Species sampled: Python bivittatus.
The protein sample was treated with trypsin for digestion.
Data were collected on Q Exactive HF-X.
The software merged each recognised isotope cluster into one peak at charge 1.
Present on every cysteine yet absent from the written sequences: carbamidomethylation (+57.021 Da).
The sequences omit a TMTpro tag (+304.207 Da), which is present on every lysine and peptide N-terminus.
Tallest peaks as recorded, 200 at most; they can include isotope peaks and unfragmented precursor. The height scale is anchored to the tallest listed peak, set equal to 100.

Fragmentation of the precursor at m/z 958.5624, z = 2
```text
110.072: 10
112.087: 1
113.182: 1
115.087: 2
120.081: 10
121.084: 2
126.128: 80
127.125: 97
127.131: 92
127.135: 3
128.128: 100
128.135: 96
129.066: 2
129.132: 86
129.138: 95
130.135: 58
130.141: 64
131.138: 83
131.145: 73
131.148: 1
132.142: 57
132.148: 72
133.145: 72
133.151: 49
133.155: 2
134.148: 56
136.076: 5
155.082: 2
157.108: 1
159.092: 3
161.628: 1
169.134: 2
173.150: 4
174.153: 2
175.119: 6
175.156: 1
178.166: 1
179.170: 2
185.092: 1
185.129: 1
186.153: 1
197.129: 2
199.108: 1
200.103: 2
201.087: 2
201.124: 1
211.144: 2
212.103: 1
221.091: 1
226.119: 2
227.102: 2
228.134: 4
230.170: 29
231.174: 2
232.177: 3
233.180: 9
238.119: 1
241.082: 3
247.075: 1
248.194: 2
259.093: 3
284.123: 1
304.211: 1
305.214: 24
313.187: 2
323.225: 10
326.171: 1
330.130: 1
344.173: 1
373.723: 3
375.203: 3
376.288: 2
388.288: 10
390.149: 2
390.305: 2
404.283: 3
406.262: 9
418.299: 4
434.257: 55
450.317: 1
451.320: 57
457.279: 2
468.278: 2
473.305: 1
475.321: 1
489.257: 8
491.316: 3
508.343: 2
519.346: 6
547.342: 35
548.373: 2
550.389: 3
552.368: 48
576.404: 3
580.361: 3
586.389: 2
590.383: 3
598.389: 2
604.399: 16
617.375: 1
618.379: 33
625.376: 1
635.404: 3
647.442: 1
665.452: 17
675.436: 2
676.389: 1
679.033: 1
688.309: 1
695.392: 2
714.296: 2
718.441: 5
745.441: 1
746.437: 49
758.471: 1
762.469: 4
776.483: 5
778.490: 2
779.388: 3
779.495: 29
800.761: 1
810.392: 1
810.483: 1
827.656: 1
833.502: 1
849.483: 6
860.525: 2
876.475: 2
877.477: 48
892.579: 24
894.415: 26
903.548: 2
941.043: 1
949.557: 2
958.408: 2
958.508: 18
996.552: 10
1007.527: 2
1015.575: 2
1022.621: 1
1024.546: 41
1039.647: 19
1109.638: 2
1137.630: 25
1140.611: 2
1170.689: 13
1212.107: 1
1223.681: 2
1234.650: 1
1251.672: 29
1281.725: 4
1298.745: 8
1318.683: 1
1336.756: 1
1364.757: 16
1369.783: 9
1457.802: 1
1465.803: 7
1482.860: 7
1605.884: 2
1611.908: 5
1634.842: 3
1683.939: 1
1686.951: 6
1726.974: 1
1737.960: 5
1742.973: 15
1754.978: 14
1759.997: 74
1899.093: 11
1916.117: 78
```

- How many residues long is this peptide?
  11 residues.

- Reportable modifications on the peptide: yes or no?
  No, none.

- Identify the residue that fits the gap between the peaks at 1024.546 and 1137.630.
  The observed gap, 113.084, agrees with the residue mass of leucine or isoleucine (L/I), 113.084.

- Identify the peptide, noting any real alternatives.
  - EIAQMFLNITK [99%]

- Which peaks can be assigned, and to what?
  451.320 = y1; 552.368 = y2; 665.452 = y3; 779.495 = y4; 892.579 = y5; 1039.647 = y6; 1170.689 = y7; 1298.745 = y8; 1369.783 = y9; 1482.860 = y10; 434.257 = b1; 547.342 = b2; 618.379 = b3; 746.437 = b4; 877.477 = b5; 1024.546 = b6; 1137.630 = b7; 1251.672 = b8; 1364.757 = b9; 1465.803 = b10; 647.442 = y3-H2O; 762.469 = y4-NH3; 1022.621 = y6-NH3; 1281.725 = y8-NH3; 676.389 = y9-H2O++; 1007.527 = b6-NH3; 1234.650 = b8-NH3; 406.262 = a1; 519.346 = a2; 590.383 = a3; 718.441 = a4; 849.483 = a5; 996.552 = a6; 1109.638 = a7; 1223.681 = a8; 1336.756 = a9; 949.557 = precursor-H2O++; 1916.117 = precursor; 185.129 = internal IA; 200.103 = internal AQ; 228.134 = internal LN; 313.187 = internal IAQ; 375.203 = internal FLN; 120.081 = Imm-F; 305.214 = whole tag; 126.128 = tag reporter; 127.125 = tag reporter; 127.131 = tag reporter; 127.135 = tag reporter; 128.128 = tag reporter; 128.135 = tag reporter; 129.132 = tag reporter; 129.138 = tag reporter; 130.135 = tag reporter; 130.141 = tag reporter; 131.138 = tag reporter; 131.145 = tag reporter; 131.148 = tag reporter; 132.142 = tag reporter; 132.148 = tag reporter; 133.145 = tag reporter; 133.151 = tag reporter; 133.155 = tag reporter; 134.148 = tag reporter; 121.084 = Imm-F isotope

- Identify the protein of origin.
  DNA topoisomerase (TOP3B, A0A9F2KVH8), residues 268 to 278.

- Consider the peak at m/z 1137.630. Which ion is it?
  m/z 1137.630 is due to b7, that is, the first 7 residues (EIAQMFL), charge 1+.

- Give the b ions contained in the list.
  b1, b2, b3, b4, b5, b6, b7, b8, b9 and b10.

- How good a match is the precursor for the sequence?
  Computed m/z 958.5622, giving +0.2 ppm error.